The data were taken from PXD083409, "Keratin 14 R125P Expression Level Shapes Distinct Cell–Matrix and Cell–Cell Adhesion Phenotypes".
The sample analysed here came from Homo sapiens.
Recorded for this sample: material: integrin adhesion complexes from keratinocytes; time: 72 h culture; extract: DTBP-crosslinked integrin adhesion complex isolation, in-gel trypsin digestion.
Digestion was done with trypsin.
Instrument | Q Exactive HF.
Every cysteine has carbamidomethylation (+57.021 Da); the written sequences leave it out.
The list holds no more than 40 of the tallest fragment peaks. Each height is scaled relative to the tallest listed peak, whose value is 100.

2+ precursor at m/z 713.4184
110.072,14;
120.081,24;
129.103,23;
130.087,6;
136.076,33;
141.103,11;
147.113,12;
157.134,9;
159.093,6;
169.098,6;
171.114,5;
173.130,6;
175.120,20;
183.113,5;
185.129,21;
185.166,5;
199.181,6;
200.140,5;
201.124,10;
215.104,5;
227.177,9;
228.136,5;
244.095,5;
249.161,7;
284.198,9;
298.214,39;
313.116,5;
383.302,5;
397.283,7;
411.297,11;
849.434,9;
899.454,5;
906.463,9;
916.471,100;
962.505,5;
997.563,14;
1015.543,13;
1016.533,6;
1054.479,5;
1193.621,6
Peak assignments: 141.103 = PA-CO internal, 157.134 = a2, 169.098 = PA internal, 175.120 = y1, 185.129 = b2, 199.181 = LL-CO internal, 227.177 = LL internal, 298.214 = b3, 383.302 = a4, 411.297 = b4, 916.471 = y8, 1015.543 = y9
Leading candidate: ALLLVPASVNCLR
Posterior probability: 0.90
Next best: none
Mass error: +3.4 ppm
Share of listed intensity explained: 49%
Cleavages seen: 5 of 12
Protein's organism: Homo sapiens